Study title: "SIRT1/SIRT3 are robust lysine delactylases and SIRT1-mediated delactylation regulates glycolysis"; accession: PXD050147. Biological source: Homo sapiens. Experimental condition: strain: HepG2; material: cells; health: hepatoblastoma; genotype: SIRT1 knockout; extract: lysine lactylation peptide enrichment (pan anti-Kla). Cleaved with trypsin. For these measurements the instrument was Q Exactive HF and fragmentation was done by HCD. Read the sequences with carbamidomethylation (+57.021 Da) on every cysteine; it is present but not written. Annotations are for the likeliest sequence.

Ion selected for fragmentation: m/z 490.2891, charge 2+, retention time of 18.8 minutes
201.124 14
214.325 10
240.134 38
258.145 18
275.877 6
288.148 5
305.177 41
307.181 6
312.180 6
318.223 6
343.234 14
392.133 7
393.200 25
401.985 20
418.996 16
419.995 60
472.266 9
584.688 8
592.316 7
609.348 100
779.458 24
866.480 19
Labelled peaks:
201.124: b2
240.134: b3-H2O
258.145: b3
305.177: y4²⁺
312.180: y2
592.316: y4-NH3
609.348: y4
779.458: y6
866.480: y7
Peptide call: LSGLPK[Lactyl]HR
Probability correct: 0.75
Not ruled out: none of these (0.25)
Measured neutral mass: 978.564 Da